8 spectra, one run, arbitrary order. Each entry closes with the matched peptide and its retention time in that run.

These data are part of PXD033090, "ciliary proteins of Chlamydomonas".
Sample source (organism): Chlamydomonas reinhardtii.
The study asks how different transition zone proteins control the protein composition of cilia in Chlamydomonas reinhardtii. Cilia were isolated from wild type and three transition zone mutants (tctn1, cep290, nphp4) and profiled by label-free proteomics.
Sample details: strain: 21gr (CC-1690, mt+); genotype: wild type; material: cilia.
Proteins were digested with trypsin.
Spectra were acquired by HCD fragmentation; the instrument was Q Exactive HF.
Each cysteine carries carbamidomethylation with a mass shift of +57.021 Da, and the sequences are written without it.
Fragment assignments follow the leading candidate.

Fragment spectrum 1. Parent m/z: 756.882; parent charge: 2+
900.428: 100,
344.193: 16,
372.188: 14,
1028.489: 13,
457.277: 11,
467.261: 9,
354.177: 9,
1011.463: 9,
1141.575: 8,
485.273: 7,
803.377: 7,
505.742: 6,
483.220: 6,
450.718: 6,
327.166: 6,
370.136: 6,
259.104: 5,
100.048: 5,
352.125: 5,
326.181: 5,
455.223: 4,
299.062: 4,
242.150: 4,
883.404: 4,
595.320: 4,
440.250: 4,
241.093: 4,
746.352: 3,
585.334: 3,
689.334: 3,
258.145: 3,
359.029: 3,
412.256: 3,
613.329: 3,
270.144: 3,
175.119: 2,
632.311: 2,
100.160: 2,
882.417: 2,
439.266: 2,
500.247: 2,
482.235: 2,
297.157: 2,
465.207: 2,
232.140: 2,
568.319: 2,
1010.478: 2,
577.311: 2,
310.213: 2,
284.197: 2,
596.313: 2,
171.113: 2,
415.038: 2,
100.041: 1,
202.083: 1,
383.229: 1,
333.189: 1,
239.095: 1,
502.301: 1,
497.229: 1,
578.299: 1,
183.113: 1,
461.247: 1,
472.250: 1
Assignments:
- 175.119: y1+ +R
- 232.140: y2+ +G
- 333.189: y3+ +T
- 461.247: y5+ +GA
- 632.311: y8+ +GGG
- 689.334: y9+ +G
- 746.352: y10+ +G
- 803.377: y11+ +G
- 900.428: y12+ +P
- 450.718: y12++
- 1028.489: y13+ +Q
- 1141.575: y14+ +L
- 202.083: b3+ +GGS
- 259.104: b4+ +G
- 372.188: b5+ +L
- 485.273: b6+ +L
- 613.329: b7+ +Q
- 882.417: y12-H2O+
- 883.404: y12-NH3+
- 1010.478: y13-H2O+
- 1011.463: y13-NH3+
- 505.742: y13-H2O++
- 241.093: b4-H2O+
- 354.177: b5-H2O+
- 467.261: b6-H2O+
- 595.320: b7-H2O+
- 344.193: a5+
- 457.277: a6+
- 585.334: a7+
- 171.113: internal GL
- 242.150: internal LQ
- 258.145: internal SGL
- 284.197: internal GLL
- 412.256: internal GLLQ
Candidate: GGSGLLQPGGGGGGGATGR - confident, 99%
Eluted at 24.1 min

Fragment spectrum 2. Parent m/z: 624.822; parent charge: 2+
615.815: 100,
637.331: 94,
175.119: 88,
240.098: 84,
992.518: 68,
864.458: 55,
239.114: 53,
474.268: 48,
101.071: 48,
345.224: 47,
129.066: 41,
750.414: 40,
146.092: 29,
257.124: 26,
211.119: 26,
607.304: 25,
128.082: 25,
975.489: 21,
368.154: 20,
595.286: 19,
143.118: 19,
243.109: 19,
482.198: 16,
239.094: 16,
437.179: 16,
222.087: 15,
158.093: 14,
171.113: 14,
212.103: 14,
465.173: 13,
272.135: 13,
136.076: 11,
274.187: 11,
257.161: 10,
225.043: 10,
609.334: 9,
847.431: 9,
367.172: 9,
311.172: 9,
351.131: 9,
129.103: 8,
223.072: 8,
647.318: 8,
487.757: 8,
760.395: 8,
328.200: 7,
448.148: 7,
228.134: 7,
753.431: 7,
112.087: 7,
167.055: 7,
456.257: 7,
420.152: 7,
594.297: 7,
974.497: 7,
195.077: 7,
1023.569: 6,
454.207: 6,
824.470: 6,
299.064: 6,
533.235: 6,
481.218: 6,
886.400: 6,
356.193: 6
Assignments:
- 175.119: y1+ +R
- 274.187: y2+ +V
- 345.224: y3+ +A
- 474.268: y4+ +E
- 637.331: y5+ +Y
- 750.414: y6+ +L
- 864.458: y7+ +N
- 992.518: y8+ +Q
- 257.124: b2+ +QQ
- 158.093: y1-NH3+
- 257.161: y2-NH3+
- 328.200: y3-NH3+
- 456.257: y4-H2O+
- 847.431: y7-NH3+
- 975.489: y8-NH3+
- 487.757: y8-H2O++
- 239.114: b2-H2O+
- 240.098: b2-NH3+
- 367.172: b3-H2O+
- 368.154: b3-NH3+
- 481.218: b4-H2O+
- 482.198: b4-NH3+
- 594.297: b5-H2O+
- 595.286: b5-NH3+
- 886.400: b7-H2O+
- 101.071: a1+
- 615.815: prec-H2O++
- 143.118: internal AV-CO
- 171.113: internal AV
- 228.134: internal NL
- 243.109: internal QN
- 356.193: internal QNL
- 112.087: immonium R-NH3
- 136.076: immonium Y
Candidate: QQQNLYEAVR - confident, 99%
Eluted at 29.2 min

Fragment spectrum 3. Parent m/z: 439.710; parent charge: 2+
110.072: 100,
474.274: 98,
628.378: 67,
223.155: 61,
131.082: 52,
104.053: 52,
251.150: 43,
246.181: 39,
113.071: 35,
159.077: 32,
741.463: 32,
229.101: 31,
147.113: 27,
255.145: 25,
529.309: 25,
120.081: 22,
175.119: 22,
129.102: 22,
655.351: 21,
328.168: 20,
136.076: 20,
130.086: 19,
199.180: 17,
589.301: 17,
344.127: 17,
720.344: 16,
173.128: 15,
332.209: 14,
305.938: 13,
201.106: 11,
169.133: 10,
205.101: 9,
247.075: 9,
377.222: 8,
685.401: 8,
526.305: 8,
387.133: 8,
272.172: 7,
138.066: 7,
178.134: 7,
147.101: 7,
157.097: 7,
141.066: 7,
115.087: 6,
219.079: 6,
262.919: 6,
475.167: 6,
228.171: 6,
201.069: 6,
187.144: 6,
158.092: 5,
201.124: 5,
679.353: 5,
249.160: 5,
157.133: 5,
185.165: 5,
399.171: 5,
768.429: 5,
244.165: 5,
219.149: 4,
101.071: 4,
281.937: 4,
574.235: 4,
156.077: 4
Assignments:
- 147.113: y1+ +K
- 246.181: y2+ +V
- 377.222: y3+ +M
- 474.274: y4+ +P
- 589.301: y5+ +D
- 720.344: y6+ +M
- 159.077: b2+ +GT
- 129.102: y1-H2O+
- 130.086: y1-NH3+
- 228.171: y2-H2O+
- 141.066: b2-H2O+
- 387.133: b4-H2O+
- 131.082: a2+
- 328.168: internal PMV
- 344.127: internal MDP
- 475.167: internal MDPM
- 104.053: immonium M
Candidate: GTMDPMVK - confident, 99%
Eluted at 18.6 min

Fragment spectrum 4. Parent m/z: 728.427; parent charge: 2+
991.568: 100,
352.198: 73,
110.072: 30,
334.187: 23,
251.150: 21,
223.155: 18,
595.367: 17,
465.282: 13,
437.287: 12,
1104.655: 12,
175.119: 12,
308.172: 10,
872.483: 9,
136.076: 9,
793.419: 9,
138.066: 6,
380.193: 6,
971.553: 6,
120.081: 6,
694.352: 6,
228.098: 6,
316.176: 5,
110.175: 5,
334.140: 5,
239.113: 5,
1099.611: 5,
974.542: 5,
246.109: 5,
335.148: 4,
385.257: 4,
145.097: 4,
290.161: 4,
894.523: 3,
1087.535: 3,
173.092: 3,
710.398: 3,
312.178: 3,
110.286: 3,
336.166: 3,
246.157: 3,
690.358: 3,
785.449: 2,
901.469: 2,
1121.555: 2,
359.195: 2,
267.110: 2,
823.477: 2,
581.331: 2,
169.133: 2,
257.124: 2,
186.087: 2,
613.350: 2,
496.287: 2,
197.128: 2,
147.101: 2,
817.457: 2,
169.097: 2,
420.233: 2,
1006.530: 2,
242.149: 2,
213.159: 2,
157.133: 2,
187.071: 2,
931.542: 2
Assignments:
- 175.119: y1+ +R
- 312.178: y2+ +H
- 595.367: y5+ +ALV
- 710.398: y6+ +D
- 823.477: y7+ +L
- 894.523: y8+ +A
- 991.568: y9+ +P
- 496.287: y9++
- 1104.655: y10+ +L
- 352.198: b3+ +LTH
- 465.282: b4+ +L
- 974.542: y9-NH3+
- 197.128: b2-H2O+
- 334.187: b3-H2O+
- 437.287: a4+
- 169.097: internal PA
- 187.071: internal DA
- 213.159: internal LV
- 223.155: internal HL-CO
- 239.113: internal TH
- 251.150: internal HL
- 581.331: internal PALDAL
- 110.072: immonium H
Candidate: LTHLPALDALVHR - confident, 99%
Probable co-eluting peptide: SSALQVSSALEPLR/2 at m/z 729.40, with b3+ 246.109, b4+ 359.195, y3+ 385.257, y7+ 785.449, y8+ 872.483, y9+ 971.553, y10+ 1099.611
Eluted at 106.8 min

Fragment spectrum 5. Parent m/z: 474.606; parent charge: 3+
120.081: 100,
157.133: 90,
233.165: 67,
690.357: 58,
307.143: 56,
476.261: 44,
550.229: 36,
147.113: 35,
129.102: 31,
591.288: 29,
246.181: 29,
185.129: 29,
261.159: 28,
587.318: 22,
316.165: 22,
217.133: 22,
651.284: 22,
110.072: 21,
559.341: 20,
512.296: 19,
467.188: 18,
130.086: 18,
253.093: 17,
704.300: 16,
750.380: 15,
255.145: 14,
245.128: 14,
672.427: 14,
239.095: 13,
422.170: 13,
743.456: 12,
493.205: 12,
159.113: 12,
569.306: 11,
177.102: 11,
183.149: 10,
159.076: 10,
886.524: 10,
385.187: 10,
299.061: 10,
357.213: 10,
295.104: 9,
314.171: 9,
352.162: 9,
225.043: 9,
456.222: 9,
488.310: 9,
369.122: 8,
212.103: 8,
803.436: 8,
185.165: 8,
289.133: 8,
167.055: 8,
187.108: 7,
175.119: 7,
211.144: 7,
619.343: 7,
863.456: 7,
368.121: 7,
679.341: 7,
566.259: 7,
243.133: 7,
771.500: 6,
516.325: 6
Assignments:
- 147.113: y1+ +K
- 246.181: y2+ +V
- 488.310: y4+ +LE
- 559.341: y5+ +A
- 672.427: y6+ +L
- 771.500: y7+ +V
- 886.524: y8+ +D
- 512.296: y9++ +H
- 619.343: y11++ +VD
- 185.129: b2+ +AL
- 750.380: b7+
- 863.456: b8+ +L
- 129.102: y1-H2O+
- 130.086: y1-NH3+
- 357.213: y3-H2O+
- 157.133: a2+
- 314.171: internal ALE
- 352.162: internal VDH
- 368.121: internal DHD
- 467.188: internal VDHD
- 110.072: immonium H
Candidate: ALVDHDVLALEVK - confident, 99%
Probable co-eluting peptide: LPFASALATGADCK/3 at m/z 474.58, with b2+ 211.144, y2+ 307.143, y3+ 422.170, y4+ 493.205, y5+ 550.229, b6+ 587.318
Eluted at 104.6 min

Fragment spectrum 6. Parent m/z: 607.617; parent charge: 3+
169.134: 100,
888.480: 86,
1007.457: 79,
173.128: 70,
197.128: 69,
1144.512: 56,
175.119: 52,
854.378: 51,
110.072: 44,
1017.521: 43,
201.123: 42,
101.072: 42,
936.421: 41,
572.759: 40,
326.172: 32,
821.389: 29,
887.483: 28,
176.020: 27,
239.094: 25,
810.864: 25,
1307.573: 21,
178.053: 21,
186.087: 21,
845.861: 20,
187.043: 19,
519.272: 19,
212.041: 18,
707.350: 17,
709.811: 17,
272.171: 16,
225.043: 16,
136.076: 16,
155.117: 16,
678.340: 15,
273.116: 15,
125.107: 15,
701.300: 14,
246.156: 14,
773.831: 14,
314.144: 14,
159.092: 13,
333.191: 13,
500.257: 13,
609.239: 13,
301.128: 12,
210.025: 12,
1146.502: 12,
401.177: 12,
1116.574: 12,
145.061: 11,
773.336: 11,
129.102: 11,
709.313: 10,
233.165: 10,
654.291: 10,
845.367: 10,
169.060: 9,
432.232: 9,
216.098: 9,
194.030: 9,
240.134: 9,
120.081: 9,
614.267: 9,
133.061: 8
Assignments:
- 175.119: y1+ +R
- 246.156: y2+ +A
- 432.232: y3+ +W
- 519.272: y4+ +S
- 707.350: y6+ +TS
- 821.389: y7+ +N
- 936.421: y8+ +D
- 1007.457: y9+ +A
- 1144.512: y10+ +H
- 572.759: y10++
- 1307.573: y11+ +Y
- 654.291: y11++
- 810.864: y14++ +GQQ
- 854.378: y15++ +S
- 201.123: b2+ +LS
- 709.313: y12-H2O++
- 709.811: y12-NH3++
- 773.831: y13-NH3++
- 845.367: y15-H2O++
- 845.861: y15-NH3++
- 240.134: b3-H2O+
- 173.128: a2+
- 145.061: internal SG
- 186.087: internal GQ
- 216.098: internal NT
- 301.128: internal YH
- 314.144: internal GQQ
- 401.177: internal SGQQ
- 101.072: immonium Q
- 110.072: immonium H
- 136.076: immonium Y
- 159.092: immonium W
Candidate: LSGQQYHADNTSSWAR - confident, 99%
Eluted at 26.2 min

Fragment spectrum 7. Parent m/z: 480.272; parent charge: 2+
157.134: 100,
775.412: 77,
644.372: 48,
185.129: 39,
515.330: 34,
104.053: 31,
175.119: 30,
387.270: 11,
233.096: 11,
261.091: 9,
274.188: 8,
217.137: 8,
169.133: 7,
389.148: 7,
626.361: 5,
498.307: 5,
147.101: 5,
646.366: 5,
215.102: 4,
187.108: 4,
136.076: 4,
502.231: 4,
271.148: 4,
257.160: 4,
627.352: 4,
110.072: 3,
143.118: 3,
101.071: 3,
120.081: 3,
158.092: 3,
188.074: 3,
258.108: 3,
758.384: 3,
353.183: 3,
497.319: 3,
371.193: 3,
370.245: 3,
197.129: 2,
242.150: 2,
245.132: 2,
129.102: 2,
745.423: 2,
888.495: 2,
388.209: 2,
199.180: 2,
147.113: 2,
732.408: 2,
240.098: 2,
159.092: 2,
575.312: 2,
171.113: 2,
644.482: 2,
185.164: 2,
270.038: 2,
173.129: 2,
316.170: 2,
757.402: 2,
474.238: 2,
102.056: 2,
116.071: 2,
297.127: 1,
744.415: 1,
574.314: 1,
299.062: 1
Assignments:
- 175.119: y1+ +R
- 274.188: y2+ +V
- 387.270: y3+ +L
- 515.330: y4+ +Q
- 644.372: y5+ +E
- 775.412: y6+ +M
- 388.209: y6++
- 888.495: y7+ +L
- 185.129: b2+ +AL
- 316.170: b3+ +M
- 158.092: y1-NH3+
- 257.160: y2-NH3+
- 370.245: y3-NH3+
- 497.319: y4-H2O+
- 498.307: y4-NH3+
- 626.361: y5-H2O+
- 627.352: y5-NH3+
- 757.402: y6-H2O+
- 758.384: y6-NH3+
- 157.134: a2+
- 217.137: internal LM-CO
- 233.096: internal ME-CO
- 240.098: internal EQ-H2O
- 242.150: internal QL
- 245.132: internal LM
- 258.108: internal EQ
- 261.091: internal ME
- 353.183: internal EQL-H2O
- 371.193: internal EQL
- 389.148: internal MEQ
- 502.231: internal LMEQ
- 101.071: immonium Q
- 102.056: immonium E
- 104.053: immonium M
Candidate: ALMEQLVR - confident, 99%
Eluted at 65.2 min

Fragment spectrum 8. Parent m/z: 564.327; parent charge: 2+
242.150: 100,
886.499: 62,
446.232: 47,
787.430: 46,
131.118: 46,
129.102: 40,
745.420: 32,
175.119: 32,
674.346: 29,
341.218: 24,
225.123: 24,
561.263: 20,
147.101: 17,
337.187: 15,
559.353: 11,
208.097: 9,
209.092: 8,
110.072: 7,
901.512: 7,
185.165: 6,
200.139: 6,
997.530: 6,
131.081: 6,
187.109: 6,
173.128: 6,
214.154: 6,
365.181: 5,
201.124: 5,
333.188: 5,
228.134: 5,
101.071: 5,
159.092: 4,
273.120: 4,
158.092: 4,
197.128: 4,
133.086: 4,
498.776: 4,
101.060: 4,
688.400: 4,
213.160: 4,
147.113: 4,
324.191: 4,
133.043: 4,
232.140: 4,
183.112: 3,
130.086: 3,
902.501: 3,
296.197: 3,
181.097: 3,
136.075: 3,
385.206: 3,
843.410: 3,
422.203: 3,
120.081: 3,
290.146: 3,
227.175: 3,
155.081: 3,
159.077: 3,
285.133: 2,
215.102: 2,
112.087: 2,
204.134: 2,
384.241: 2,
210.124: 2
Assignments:
- 175.119: y1+ +R
- 290.146: y2+ +D
- 446.232: y4+ +GV
- 561.263: y5+ +D
- 674.346: y6+ +I
- 787.430: y7+ +I
- 886.499: y8+ +V
- 242.150: b2+ +LQ
- 341.218: b3+ +V
- 158.092: y1-NH3+
- 273.120: y2-NH3+
- 997.530: y9-NH3+
- 498.776: y9-H2O++
- 225.123: b2-NH3+
- 324.191: b3-NH3+
- 214.154: a2+
- 185.165: internal VI-CO
- 187.109: internal VD-CO
- 200.139: internal QV-CO
- 213.160: internal VI
- 215.102: internal VD
- 227.175: internal II
- 228.134: internal QV
- 385.206: internal IDGV
- 101.071: immonium Q
- 112.087: immonium R-NH3
Candidate: LQVIIDGVDR - confident, 99%
Probable co-eluting peptide: EPGVGELLTGR/2 at m/z 564.31, with y2+ 232.140, y3+ 333.188, y5+ 559.353, y6+ 688.400, y7+ 745.420, y9+ 901.512
Eluted at 82.2 min